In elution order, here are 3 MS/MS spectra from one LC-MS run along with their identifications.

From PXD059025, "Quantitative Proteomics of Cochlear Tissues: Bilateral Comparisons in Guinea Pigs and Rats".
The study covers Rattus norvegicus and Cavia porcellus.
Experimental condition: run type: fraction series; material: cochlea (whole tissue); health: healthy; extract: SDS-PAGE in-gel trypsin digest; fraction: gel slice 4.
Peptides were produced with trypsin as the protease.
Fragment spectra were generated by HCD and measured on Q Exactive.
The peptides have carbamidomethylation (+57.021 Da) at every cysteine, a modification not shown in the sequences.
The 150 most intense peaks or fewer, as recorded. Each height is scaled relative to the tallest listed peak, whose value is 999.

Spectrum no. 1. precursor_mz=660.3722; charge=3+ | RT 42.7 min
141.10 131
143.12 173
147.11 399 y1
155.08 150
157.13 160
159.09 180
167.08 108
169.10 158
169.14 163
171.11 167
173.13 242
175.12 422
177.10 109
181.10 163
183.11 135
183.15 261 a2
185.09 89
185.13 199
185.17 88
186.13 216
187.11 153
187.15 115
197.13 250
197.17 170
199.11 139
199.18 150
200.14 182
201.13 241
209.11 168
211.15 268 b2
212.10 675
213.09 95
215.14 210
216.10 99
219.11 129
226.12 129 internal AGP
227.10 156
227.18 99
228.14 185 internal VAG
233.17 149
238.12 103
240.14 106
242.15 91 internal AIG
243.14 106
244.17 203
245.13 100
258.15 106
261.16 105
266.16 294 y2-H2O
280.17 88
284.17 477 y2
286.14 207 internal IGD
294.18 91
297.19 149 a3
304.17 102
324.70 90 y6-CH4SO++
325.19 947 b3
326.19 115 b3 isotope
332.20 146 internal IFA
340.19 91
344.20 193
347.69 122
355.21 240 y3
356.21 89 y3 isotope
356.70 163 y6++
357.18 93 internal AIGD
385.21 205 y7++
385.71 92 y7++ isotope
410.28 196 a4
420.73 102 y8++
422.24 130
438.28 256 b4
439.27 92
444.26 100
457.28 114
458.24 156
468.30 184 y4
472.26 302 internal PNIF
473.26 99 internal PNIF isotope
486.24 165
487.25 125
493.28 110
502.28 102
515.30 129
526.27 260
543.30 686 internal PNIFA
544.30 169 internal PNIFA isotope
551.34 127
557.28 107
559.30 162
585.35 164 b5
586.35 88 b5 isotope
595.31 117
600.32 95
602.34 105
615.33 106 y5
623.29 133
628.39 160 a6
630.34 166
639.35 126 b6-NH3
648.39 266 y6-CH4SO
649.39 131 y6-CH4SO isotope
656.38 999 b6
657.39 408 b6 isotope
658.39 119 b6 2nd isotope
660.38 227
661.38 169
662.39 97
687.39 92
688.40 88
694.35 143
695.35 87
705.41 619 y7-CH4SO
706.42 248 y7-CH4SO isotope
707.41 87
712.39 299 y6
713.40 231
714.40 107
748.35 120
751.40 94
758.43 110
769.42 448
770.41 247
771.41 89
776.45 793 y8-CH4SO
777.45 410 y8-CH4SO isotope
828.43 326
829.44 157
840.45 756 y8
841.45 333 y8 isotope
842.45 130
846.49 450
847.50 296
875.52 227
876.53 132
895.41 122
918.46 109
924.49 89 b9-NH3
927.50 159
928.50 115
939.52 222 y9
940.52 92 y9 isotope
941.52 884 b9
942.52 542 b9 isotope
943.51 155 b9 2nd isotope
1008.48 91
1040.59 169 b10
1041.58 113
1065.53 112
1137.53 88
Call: IPNIFAIGDVVAGPM[+15.9949]LAHK
Chance of being right: 0.98

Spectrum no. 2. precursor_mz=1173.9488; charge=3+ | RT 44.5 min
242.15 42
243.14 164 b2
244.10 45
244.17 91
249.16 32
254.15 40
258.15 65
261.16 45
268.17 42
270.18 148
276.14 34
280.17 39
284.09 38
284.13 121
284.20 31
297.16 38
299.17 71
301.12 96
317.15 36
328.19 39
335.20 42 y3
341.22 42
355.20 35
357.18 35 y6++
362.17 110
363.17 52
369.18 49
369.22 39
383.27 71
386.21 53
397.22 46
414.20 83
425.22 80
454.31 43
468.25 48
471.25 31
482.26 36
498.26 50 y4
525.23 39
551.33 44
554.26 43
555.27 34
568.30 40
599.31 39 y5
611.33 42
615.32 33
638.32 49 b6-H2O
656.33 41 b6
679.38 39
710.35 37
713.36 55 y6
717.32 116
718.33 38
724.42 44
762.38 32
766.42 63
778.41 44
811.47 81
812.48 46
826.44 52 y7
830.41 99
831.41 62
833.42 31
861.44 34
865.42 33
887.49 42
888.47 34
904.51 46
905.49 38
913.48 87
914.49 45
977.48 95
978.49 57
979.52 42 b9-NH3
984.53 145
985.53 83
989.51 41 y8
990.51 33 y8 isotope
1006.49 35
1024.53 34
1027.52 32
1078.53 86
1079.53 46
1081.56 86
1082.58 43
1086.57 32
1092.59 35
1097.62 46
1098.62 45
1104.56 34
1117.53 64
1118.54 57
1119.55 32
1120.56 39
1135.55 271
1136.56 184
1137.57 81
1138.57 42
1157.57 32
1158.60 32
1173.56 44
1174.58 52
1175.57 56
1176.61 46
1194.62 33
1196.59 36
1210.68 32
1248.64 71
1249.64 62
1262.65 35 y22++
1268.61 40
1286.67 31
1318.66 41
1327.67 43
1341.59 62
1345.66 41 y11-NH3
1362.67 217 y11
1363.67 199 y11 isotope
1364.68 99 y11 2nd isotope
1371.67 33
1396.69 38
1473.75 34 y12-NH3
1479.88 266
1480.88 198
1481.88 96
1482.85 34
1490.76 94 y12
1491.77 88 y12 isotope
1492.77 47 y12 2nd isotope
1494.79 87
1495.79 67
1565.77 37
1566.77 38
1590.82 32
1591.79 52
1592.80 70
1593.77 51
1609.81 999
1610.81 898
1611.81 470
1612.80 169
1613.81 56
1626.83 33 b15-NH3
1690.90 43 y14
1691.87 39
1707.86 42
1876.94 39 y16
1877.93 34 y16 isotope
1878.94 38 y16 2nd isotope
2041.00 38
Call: LEIGQDLVQVSVAQYADTVKPEFYLNTYSTK
Chance of being right: 0.90

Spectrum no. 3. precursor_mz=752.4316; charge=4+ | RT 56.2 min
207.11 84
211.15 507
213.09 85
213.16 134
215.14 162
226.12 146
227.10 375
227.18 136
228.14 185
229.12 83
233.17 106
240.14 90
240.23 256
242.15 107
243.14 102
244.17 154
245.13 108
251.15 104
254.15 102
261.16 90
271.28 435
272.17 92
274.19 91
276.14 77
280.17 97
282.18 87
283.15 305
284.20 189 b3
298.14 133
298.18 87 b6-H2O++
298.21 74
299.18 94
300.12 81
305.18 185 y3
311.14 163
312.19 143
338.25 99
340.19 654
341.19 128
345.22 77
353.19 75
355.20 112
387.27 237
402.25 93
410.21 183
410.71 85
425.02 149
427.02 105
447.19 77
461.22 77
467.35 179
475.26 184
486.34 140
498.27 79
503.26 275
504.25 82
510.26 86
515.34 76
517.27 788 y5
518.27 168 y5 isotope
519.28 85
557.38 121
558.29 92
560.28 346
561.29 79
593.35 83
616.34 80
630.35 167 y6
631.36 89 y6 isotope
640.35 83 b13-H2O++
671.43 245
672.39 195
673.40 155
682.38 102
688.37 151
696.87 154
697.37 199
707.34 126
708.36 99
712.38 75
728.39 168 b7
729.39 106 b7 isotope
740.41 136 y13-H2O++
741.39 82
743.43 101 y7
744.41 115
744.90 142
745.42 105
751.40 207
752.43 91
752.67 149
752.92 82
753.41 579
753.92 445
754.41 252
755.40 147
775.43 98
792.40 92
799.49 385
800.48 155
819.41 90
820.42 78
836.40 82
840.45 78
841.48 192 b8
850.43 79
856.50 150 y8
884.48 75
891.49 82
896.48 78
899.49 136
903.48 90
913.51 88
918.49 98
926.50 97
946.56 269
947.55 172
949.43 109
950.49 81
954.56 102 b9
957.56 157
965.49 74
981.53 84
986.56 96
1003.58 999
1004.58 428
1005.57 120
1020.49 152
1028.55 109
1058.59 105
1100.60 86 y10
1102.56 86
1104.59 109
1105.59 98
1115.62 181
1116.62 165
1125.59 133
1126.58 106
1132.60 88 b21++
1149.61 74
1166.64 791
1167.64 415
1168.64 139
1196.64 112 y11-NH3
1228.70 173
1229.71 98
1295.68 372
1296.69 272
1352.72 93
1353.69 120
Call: AVISNKDILATNGVIHFIDELLIPDSAK
Chance of being right: 0.90